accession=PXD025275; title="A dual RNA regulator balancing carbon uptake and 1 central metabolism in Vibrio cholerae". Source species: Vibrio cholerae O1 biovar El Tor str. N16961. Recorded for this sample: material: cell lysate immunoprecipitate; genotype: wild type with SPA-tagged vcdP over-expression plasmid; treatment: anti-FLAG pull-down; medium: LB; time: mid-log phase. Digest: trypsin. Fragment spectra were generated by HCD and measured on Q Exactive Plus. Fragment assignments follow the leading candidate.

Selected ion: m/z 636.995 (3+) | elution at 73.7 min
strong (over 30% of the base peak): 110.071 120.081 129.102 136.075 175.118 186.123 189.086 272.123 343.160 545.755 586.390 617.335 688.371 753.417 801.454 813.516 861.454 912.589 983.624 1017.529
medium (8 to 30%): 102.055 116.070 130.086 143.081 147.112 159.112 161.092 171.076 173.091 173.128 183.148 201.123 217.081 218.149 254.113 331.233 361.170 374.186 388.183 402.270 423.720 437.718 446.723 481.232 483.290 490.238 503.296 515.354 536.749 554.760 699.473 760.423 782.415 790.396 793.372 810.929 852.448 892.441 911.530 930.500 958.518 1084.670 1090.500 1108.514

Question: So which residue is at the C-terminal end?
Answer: The residue is arginine (R).

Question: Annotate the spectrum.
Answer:
| m/z | ion |
|---|---|
| 175.118 | y1 |
| 503.296 | y4 |
| 617.335 | y5 |
| 688.371 | y6 |
| 801.454 | y7 |
| 930.500 | y8 |
| 1017.529 | y9 |
| 217.081 | b2 |
| 793.372 | b6 |
| 892.441 | b7 |
| 446.723 | b7++ |
| 490.238 | b8++ |
| 1108.514 | b9 |
| 554.760 | b9++ |
| 388.183 | b6-H2O++ |
| 437.718 | b7-H2O++ |
| 481.232 | b8-H2O++ |
| 1090.500 | b9-H2O |
| 545.755 | b9-H2O++ |
| 102.055 | a1 |
| 189.086 | a2 |
| 110.071 | imm(H) |

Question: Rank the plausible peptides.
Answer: ESHRPWVSELANQTVR
Est. probability: 0.99

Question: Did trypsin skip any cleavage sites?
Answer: No missed sites.